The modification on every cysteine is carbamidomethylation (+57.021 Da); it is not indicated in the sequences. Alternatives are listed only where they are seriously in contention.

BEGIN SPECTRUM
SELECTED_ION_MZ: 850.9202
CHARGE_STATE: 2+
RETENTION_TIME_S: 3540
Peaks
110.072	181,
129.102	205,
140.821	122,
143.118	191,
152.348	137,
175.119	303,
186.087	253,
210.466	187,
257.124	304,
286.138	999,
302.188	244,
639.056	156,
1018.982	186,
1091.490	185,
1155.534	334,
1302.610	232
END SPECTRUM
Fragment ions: [(175.119, "y1"), (1155.534, "y11"), (1302.610, "y12"), (286.138, "b3"), (143.118, "a2"), (110.072, "imm(H)")]
Best hit: AVDIFGTLQSGGNEHR, fairly confident, 90%
Mods: none
Elemental formula: C72H113N23O25
Calculated monoisotopic mass: 1699.8278 Da
Precursor mass error: -1.1 ppm
Intensity explained: 53%
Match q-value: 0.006
Species: Phaeodactylum tricornutum
Measured neutral mass: 1699.826 Da
Residues whose order the peaks leave open: A1-D3, G6-H15

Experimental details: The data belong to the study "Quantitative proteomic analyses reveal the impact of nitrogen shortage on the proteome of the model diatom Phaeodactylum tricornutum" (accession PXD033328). The sample comes from Phaeodactylum tricornutum. Experimental condition: strain: Pt1 CCMP2561; material: cells; time: 7 days. The protein sample was treated with trypsin for digestion. The fragmentation method was HCD, and the measurements were made on Q Exactive HF.